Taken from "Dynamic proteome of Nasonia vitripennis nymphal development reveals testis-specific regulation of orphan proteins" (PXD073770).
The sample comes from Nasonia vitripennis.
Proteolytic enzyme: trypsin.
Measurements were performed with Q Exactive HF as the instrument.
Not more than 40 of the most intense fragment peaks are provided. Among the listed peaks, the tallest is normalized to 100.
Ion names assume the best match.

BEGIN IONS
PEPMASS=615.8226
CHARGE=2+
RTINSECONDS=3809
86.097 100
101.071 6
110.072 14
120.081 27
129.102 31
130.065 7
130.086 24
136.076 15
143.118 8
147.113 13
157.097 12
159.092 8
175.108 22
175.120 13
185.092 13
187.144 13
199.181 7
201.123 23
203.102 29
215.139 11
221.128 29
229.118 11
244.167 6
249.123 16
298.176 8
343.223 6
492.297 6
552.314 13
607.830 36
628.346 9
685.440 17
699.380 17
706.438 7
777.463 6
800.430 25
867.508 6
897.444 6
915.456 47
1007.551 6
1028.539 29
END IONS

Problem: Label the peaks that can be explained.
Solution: {"y1 +R": 175.120, "y4 +YTI": 552.314, "y5 +F": 699.380, "y6 +T": 800.430, "y7 +D": 915.456, "y8 +I": 1028.539, "b2 +TT": 203.102, "y7-H2O": 897.444, "b2-H2O": 185.092, "b3-H2O": 298.176, "a2": 175.108, "internal TI-CO": 187.144, "internal ID-CO": 201.123, "internal TI": 215.139, "internal TF-CO": 221.128, "internal ID": 229.118, "internal TF": 249.123, "L/I immonium": 86.097, "F immonium": 120.081, "Y immonium": 136.076}

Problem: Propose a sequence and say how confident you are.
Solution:
1. TTIDTFYTIR - 99%

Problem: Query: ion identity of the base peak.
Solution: The identity of the m/z 86.097 peak is L/I immonium: the immonium ion of leucine or isoleucine.

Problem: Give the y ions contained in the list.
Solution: y1, y4, y5, y6, y7 and y8.